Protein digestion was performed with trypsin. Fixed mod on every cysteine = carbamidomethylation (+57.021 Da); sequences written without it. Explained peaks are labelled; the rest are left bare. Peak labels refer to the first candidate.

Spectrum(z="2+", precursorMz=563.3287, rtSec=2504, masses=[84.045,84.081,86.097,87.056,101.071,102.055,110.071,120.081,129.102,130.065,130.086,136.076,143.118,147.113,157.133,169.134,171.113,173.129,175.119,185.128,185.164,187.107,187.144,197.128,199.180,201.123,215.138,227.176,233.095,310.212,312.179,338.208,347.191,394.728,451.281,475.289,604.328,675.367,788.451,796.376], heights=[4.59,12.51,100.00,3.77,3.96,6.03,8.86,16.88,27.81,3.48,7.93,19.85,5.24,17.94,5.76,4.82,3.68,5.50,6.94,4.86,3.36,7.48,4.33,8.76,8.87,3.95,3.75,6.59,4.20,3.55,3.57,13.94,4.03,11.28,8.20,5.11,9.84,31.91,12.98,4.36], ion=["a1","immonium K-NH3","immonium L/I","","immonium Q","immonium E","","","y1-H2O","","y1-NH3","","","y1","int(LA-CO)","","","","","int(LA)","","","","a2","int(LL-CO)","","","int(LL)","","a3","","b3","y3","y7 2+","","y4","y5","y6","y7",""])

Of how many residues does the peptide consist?
Length: 10 residues.

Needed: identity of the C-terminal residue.
Lysine, K.

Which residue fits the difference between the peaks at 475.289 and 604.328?
A difference of 129.039 is observed; it matches glutamate (E), residue mass 129.043.

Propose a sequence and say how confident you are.
- [-17.0265]-QLLLAEKAEK [0.99]

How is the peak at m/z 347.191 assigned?
The peak at m/z 347.191 is the ion y3, which here means the last 3 residues (AEK), charge 1+.

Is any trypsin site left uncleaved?
1 in total, after K7.

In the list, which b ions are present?
b3.